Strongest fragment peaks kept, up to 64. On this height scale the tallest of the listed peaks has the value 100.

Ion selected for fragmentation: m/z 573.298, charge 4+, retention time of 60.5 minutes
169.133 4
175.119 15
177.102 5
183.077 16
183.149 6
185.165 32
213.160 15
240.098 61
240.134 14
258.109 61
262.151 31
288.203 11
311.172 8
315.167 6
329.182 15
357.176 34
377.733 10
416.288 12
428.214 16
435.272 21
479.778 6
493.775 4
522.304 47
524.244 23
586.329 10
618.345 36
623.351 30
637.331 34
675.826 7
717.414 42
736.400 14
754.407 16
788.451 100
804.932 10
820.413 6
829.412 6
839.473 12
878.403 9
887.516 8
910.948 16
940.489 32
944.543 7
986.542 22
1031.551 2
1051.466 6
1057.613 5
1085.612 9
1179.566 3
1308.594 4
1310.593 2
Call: LVEKYESDRTELGFTSFIR - 99%
PTMs: none
Formula: C103H160N26O33
Theoretical neutral mass: 2289.1641 Da
Share of listed intensity explained: 22%
Cleavages seen: 9 of 18
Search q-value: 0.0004
Source protein: Protein disulfide-isomerase A5 (Pdia5, Q921X9)
Observed mass: 2289.163 Da
Interpreted peaks:
y4+ 522.304
a2+ 185.165
y5+ 623.351
y3+ 435.272
y15++ 910.948
y1+ 175.119
b2+ 213.160
y2+ 288.203
b11++ 675.826
y14++ 829.412
y14-H2O++ 820.413

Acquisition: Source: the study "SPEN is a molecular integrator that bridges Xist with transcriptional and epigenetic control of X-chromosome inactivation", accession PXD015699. The origin of the sample is Mus musculus. Sample conditions: material: nuclear extract; extract: GFP-trap immunoprecipitate. The peptides result from digestion with trypsin. Fragment spectra were generated by HCD and measured on Q Exactive HF-X.